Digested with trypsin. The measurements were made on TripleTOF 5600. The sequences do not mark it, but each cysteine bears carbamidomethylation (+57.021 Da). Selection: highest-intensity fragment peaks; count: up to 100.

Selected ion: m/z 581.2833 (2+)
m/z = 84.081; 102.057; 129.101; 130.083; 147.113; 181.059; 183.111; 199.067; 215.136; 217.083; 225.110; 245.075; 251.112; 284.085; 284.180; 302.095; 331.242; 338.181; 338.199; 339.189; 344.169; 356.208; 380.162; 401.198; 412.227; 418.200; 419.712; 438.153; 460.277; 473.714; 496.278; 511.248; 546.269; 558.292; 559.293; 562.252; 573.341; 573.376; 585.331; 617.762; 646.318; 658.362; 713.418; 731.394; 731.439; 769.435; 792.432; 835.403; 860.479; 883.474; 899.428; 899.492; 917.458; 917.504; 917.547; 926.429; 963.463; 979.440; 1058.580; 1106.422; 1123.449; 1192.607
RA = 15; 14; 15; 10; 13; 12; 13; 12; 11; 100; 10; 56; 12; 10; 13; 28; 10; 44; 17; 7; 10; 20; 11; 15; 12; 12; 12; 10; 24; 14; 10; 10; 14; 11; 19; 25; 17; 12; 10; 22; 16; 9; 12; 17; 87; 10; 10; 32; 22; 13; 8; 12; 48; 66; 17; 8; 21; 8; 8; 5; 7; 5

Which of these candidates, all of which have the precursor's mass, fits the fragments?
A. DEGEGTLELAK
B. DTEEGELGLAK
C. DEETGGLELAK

Candidate A. How many b and y ions does each candidate match? 7 for A, 2 for B and 4 for C.

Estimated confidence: high
Interpreted peaks: {"imm. K-NH3": 84.08, "y(1)-H2O": 129.10, "y(1)": 147.11, "a(2)": 217.08, "b(2)": 245.08, "b(3)-H2O": 284.09, "b(3)": 302.10, "y(4)": 460.28, "y(7)-H2O": 713.42, "y(7)": 731.44, "y(8)": 860.48, "y(9)-H2O": 899.49, "y(9)": 917.50}